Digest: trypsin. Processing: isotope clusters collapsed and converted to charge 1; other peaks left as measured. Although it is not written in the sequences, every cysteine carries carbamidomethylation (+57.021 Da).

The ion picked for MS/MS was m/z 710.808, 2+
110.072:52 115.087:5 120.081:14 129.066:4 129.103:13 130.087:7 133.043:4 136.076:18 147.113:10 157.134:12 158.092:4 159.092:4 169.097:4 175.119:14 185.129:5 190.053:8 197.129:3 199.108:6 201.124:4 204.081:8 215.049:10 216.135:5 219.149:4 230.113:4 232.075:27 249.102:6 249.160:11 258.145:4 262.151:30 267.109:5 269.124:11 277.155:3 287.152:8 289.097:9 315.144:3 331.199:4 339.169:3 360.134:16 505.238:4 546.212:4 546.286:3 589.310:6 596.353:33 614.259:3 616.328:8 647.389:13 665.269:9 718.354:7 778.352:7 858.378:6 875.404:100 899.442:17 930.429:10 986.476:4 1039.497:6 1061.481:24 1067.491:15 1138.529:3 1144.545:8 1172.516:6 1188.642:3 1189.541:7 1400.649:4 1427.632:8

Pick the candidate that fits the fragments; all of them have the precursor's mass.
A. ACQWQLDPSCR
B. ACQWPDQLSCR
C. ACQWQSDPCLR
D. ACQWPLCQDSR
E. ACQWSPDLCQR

The answer is D. b and y ions matched to peaks: 7 for A, 8 for B, 7 for C, 11 for D and 7 for E.

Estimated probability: 0.99
Peak annotations: 133.043 immonium C(cam); 158.092 y1-NH3; 159.092 immonium W; 175.119 y1; 204.081 a2; 232.075 b2; 262.151 y2; 360.134 b3; 505.238 y4; 546.212 b4; 614.259 internal-PLCQD; 665.269 y5; 778.352 y6; 858.378 y7-NH3; 875.404 y7; 1061.481 y8; 1172.516 y9-NH3; 1189.541 y9